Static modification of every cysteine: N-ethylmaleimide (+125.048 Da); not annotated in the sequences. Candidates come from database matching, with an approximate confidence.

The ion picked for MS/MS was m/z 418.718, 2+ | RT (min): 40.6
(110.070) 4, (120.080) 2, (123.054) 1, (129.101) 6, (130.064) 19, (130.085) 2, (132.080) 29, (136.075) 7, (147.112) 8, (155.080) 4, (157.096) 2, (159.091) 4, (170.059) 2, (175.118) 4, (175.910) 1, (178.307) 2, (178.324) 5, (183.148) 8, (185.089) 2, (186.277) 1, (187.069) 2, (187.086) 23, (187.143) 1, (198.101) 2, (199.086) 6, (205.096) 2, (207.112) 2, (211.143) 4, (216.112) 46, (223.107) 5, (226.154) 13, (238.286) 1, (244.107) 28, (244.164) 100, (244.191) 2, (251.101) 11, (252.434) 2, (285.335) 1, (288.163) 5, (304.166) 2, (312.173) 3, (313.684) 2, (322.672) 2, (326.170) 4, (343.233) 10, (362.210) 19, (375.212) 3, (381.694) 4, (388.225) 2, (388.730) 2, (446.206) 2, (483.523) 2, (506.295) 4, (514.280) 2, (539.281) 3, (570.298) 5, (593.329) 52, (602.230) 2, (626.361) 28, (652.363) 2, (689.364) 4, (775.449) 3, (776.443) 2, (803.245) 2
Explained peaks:
147.112  y1 +K
244.164  y2 +P
343.233  y3 +V
506.295  y4 +Y
593.329  y5 +S
244.107  b2 +GW
129.101  y1-H2O
130.085  y1-NH3
226.154  y2-H2O
288.163  y5-H2O²⁺
381.694  y6-NH3²⁺
216.112  a2
223.107  internal-SY-CO
251.101  internal-SY
136.075  immonium Y
159.091  immonium W
Candidates:
* GWSYVPK (prob. 0.99)
Modified residues: none
Molecular formula: C41H57N9O10
Monoisotopic mass: 835.4228 Da
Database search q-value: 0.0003
Precursor neutral mass: 835.421 Da
Order not shown by the fragments: G1-W2

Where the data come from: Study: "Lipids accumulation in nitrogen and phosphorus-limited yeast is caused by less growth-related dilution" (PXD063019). Species listed for the study: Yarrowia lipolytica and Rhodotorula toruloides. Proteolysis was carried out with trypsin. MS/MS fragmentation: HCD.